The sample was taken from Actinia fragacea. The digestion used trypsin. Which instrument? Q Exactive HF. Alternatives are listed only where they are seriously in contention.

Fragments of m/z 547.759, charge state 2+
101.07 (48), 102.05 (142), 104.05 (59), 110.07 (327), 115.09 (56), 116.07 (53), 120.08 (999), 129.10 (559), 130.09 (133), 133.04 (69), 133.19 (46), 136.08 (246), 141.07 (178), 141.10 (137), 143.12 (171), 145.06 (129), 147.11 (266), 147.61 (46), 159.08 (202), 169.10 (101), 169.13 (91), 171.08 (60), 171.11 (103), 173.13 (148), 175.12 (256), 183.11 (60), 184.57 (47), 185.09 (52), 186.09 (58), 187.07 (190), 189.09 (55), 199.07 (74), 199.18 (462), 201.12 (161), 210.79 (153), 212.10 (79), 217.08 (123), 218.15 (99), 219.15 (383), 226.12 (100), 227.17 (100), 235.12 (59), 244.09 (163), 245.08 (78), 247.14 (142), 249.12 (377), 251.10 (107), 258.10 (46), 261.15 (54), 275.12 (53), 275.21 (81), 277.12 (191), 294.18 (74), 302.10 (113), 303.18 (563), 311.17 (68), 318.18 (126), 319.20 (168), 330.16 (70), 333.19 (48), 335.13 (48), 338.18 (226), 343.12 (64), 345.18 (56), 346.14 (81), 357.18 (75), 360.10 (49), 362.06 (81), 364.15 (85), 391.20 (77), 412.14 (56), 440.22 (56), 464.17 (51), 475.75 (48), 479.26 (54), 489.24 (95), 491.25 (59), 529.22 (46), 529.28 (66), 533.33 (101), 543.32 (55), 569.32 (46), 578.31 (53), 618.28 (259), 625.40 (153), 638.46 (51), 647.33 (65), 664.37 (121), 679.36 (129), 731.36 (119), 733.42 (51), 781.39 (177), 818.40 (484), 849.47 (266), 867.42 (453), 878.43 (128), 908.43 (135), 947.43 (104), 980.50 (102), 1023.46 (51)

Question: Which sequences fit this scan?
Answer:
  FESIEADQR (99%)

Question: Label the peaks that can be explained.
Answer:
101.07 → immonium Q
102.05 → immonium E
120.08 → immonium F
175.12 → y1
249.12 → a2
277.12 → b2
303.18 → y2
330.16 → int(ESI)
346.14 → b3-H2O
357.18 → y6-H2O++
364.15 → b3
489.24 → y4
618.28 → y5
731.36 → y6
818.40 → y7
947.43 → y8

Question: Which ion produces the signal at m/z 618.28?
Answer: The peak at m/z 618.28 comes from y5, that is, the last 5 residues (EADQR), charge 1+.

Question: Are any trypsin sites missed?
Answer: No.

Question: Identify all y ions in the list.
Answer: y1, y2, y4, y5, y6, y7 and y8.